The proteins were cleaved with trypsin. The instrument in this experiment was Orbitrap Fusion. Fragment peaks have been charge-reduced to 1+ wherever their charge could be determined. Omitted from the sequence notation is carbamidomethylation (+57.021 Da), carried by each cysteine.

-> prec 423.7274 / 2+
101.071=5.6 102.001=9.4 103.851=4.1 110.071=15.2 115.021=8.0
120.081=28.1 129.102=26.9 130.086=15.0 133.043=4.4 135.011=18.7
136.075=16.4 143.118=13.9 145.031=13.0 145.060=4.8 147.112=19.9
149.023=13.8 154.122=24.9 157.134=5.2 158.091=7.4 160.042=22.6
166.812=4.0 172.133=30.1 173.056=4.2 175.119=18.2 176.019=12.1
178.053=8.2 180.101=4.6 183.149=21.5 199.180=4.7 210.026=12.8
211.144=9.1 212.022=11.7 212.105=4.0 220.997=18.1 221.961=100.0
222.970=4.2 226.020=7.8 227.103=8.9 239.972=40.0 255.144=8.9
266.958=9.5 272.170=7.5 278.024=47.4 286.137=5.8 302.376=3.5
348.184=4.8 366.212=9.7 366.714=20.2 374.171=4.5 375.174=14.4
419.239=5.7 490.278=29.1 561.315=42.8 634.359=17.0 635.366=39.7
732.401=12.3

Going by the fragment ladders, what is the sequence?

With a charge of 2+, the precursor at m/z 423.7274 amounts to 845.440 Da as a neutral molecule.

y ladder as read from the C-terminus, with water plus a proton (19.018) as the base:
y1 175.119: +156.101 = R
y2 272.170: +97.051 = P
y3 419.239: +147.069 = F
y4 490.278: +71.039 = A
y5 561.315: +71.037 = A
Last y -> MH+ (whole peptide): 285.13 = a mass that would fit E + R, or V + W

From a start of one proton (1.007), the b ions read from the N-terminal end:
b2 173.056: +172.049 = a mass that would fit D + G
b3 286.137: +113.081 = L/I

Together the steps give [gap 172.049]LAAFPR, with each open stretch written as its mass. Read L as L or I.

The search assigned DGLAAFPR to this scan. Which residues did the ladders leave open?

The gap of 172.049 is DG, calculated 172.048.
Calculated mass 845.440 Da; observed 845.440 Da.

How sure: 99%
Peak identities:
* 120.081 = imm(F)
* 145.060 = a2
* 158.091 = y1-17
* 173.056 = b2
* 175.119 = y1
* 255.144 = y2-17
* 272.170 = y2
* 286.137 = b3
* 366.212 = y7^2
* 419.239 = y3
* 490.278 = y4
* 561.315 = y5